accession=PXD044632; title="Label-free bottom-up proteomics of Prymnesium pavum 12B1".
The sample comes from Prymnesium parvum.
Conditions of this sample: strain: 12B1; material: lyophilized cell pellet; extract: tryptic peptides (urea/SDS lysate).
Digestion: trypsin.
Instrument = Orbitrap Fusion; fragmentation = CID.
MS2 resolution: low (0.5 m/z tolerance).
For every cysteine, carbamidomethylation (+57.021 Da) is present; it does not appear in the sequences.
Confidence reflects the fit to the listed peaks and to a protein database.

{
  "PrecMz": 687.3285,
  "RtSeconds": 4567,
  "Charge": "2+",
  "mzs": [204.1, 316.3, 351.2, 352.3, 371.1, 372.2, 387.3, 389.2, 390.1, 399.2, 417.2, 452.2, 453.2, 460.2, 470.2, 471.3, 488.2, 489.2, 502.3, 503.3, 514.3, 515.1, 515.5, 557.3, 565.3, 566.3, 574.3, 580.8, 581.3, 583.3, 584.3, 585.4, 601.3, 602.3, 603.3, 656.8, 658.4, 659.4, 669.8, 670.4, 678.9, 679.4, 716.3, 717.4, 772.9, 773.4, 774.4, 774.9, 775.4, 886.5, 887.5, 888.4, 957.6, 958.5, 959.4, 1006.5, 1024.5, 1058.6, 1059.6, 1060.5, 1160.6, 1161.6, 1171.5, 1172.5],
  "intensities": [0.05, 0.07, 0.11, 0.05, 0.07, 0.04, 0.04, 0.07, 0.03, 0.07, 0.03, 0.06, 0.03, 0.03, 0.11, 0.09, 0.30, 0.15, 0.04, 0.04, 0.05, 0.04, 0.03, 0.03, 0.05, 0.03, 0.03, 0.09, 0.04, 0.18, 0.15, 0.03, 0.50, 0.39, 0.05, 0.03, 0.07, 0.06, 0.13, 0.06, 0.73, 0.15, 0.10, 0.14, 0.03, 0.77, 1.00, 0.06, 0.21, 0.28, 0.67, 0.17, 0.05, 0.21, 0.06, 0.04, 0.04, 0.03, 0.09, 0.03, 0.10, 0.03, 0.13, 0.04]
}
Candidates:
1. VDTTAIGDSYFGK (prob. 99%)
Mods: none
Molecular formula: C61H92N14O22
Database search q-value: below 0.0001
Protein match: 60S ribosomal protein L6 (AB1Y20_004774, A0AB34IYI1)
Location: 111-123
Species: Prymnesium parvum
Neutral mass: 1372.642 Da
Residues whose order the peaks leave open: V1-T3, D8-S9, G12-K13
Ions assigned: 773.4 y7+; 601.3 y5+ or b6+; 488.2 b5+; 886.5 y8+; 583.3 b6-H2O+ or y5-H2O+; 351.2 y3+; 470.2 b5-H2O+; 716.3 y6+; 389.2 a4+; 399.2 b4-H2O+; 658.4 b7+; 316.3 b3+; 204.1 y2+; 514.3 y4+; 957.6 y9+; 1058.6 y10+; 417.2 b4+; 460.2 a5+